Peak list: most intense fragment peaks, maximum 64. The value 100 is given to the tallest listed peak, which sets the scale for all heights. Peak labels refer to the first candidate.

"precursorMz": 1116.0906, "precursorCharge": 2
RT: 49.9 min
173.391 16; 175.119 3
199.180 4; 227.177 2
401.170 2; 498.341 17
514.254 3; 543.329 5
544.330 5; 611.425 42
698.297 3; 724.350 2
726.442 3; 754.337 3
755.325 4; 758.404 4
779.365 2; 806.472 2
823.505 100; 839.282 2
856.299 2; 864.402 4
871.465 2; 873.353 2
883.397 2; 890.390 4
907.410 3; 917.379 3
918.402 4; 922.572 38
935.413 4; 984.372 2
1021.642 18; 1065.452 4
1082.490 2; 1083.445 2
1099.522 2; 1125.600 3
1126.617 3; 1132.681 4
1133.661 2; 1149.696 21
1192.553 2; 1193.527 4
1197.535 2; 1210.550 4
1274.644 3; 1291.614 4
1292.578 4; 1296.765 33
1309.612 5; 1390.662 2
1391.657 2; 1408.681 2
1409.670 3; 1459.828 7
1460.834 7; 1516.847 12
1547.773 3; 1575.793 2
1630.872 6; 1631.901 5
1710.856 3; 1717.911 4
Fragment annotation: y1 at 175.12; y4 at 498.34; y5 at 611.43; y6 at 726.44; y7 at 823.51; y8 at 922.57; y9 at 1021.64; y10 at 1149.70; y11 at 1296.77; y12 at 1459.83; y13 at 1516.85; y14 at 1630.87; y15 at 1717.91; b2 at 227.18; b5 at 514.25; b9 at 935.41; b10 at 1082.49; b11 at 1210.55; b12 at 1309.61; b13 at 1408.68; y7-NH3 at 806.47; y10-NH3 at 1132.68; b7-NH3 at 698.30; b8-H2O at 754.34; b8-NH3 at 755.33; b9-NH3 at 918.40; b10-NH3 at 1065.45; b11-NH3 at 1193.53; b12-H2O at 1291.61; b12-NH3 at 1292.58; b13-H2O at 1390.66; b13-NH3 at 1391.66; a2 at 199.18; internal LGDD at 401.17; y12 13C at 1460.83
Interpretation: LLGDDSNGYFQVVPDLPILR (confidence 99%)
Molecular formula: C102H159N25O31; Matched intensity: 80%; Bond coverage: 14 of 19; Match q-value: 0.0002; From protein: Trehalase (FEAC_05640, A0A0D8FX71)

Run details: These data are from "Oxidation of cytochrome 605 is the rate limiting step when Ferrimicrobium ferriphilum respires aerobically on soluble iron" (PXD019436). Sample: Ferrimicrobium acidiphilum DSM 19497. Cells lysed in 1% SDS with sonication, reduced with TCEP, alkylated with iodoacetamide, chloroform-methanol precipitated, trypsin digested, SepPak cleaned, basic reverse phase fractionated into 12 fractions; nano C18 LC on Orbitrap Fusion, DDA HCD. The enzyme used for digestion was trypsin. Recorded with HCD fragmentation (instrument: Orbitrap Fusion).